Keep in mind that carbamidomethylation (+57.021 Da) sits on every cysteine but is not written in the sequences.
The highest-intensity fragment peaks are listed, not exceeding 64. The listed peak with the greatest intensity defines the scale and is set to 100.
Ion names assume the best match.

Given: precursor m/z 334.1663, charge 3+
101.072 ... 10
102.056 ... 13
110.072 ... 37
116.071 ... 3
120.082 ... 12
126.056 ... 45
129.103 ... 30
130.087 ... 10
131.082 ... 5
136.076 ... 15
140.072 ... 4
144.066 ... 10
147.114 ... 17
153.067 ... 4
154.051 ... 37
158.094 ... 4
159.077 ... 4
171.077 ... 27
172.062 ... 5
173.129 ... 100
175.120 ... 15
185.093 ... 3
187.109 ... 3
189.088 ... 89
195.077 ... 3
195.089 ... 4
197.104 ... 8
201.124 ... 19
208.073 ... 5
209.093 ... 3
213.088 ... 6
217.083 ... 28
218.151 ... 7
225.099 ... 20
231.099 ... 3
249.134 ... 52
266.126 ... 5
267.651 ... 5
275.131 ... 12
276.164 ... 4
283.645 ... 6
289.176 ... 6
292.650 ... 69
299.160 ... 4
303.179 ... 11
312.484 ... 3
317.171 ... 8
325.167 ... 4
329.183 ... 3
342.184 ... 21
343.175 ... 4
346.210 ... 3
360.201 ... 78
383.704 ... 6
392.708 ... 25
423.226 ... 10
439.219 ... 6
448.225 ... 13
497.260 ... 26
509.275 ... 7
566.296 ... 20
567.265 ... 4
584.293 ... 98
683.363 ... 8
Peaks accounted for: 175.120: y1 +R, 303.179: y3 +GA, 360.201: y4 +G, 497.260: y5 +H, 249.134: y5 2+, 584.293: y6 +S, 292.650: y6 2+, 683.363: y7 +V, 342.184: y7 2+, 392.708: y8 2+ +T, 217.083: b2 +SQ[+0.9840], 158.094: y1-NH3, 343.175: y4-NH3, 567.265: y6-NH3, 283.645: y6-H2O 2+, 383.704: y8-H2O 2+, 448.225: y9-H2O 2+, 189.088: a2, 173.129: internal TV-CO, 187.109: internal VS, 195.089: internal HG, 197.104: internal SH-CO, 201.124: internal TV, 213.088: internal Q[+0.9840]T-H2O, 225.099: internal SH, 231.099: internal Q[+0.9840]T, 110.072: imm H
Suggested sequence: SQ[+0.9840]TVSHGGAR - confident
Source protein: Cornulin (CRNN, Q9UBG3)
Position in protein: 363-372
Measured neutral mass: 999.477 Da
Order taken from the database: S1-Q2, G8-A9

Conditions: Taxonomy: Homo sapiens. Conditions of this sample: material: saliva; clinical group: healthy. Proteins were proteolysed with trypsin. Fragmentation used: HCD.